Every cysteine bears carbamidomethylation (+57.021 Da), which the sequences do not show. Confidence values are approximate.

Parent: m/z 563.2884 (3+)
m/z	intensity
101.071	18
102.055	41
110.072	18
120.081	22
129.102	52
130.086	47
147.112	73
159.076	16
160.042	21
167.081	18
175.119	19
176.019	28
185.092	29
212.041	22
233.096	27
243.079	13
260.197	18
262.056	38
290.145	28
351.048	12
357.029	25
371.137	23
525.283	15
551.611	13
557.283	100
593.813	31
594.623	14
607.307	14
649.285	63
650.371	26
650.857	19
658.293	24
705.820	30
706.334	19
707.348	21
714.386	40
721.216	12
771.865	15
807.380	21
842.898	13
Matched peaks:
147.11: y1
260.20: y2
525.28: y8 2+
593.81: y9 2+
714.39: y11 2+
658.29: b10 2+
129.10: y1-H2O
130.09: y1-NH3
243.08: b2-H2O
371.14: b3-H2O
649.29: b10-H2O 2+
705.82: b11-H2O 2+
102.06: a1
233.10: a2
557.28: prec-H2O 3+
101.07: imm(Q)
110.07: imm(H)
120.08: imm(F)
Likeliest peptide: EMQLHREDFEIIK
ID confidence: 99%
Other possibilities: -
Modifications: none
Formula: C74H118N20O23S
Error: +2.0 ppm
Source protein: Serine/threonine-protein kinase MRCK beta (CDC42BPB, Q9Y5S2)
Protein's organism: Homo sapiens
Precursor neutral mass: 1686.843 Da
Stretches of unproven order: E1-M2, Q3-L4, R6-E10

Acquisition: Material from Homo sapiens was analysed. The protein sample was treated with trypsin for digestion. Fragmentation | HCD.